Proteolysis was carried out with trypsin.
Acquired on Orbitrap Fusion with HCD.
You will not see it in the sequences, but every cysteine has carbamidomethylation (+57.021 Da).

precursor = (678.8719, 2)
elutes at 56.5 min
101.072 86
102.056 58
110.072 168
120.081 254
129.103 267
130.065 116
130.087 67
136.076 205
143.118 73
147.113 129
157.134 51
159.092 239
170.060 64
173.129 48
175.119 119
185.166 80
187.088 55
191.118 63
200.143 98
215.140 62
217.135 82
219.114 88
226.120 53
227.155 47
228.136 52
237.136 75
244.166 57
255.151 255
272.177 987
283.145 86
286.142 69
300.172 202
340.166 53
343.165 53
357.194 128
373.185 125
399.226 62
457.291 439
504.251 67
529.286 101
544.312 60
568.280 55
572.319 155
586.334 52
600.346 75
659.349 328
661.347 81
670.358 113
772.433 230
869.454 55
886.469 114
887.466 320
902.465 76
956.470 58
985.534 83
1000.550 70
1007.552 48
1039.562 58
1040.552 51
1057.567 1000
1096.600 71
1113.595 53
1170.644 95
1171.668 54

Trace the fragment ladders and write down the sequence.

The precursor appears at m/z 678.8719 with charge 2+; its neutral mass is 1355.729 Da.

y fragments, read from the C-terminus, starting with one water and one proton (19.018):
y1 175.119: +156.101 = R
y2 272.177: +97.058 = P
y4 457.291: +185.114 = perhaps G + K (order unknown)
y5 572.319: +115.028 = a mass that would fit D
y6 659.349: +87.030 = S
y7 772.433: +113.084 = L/I
y8 887.466: +115.033 = D
y9 1000.550: +113.084 = L/I
y10 1057.567: +57.017 = G
y11 1170.644: +113.077 = L/I
Subtracting the last y ion from MH+: 186.09 = W

b-ion ladder, read starting at the N-terminus, from a single proton (1.007):
b2 300.172: +299.165 = perhaps L/I + W (order unknown)
b3 357.194: +57.022 = G

These steps get as far as WLGLDLS[115.028 Da][185.114 Da]PR, leaving the gaps open. I and L are not distinguished.

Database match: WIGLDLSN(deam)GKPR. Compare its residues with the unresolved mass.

N(deam) weighs 115.027, for the gap of 115.028.
GK weighs 185.116, for the gap of 185.114.
The peptide's calculated mass is 1355.720 Da.

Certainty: 99%
Fragment ions: imm. W = 159.092, y1 = 175.119, y2-NH3 = 255.151, y2 = 272.177, internal GLD = 286.142, b2 = 300.172, b3 = 357.194, internal IGLD = 399.226, y4 = 457.291, y10++ = 529.286, y5 = 572.319, y6 = 659.349, precursor-NH3++ = 670.358, y7 = 772.433, y8-H2O = 869.454, y8 = 887.466, y9 = 1000.550, y10-H2O = 1039.562, y10-NH3 = 1040.552, y10 = 1057.567, y11 = 1170.644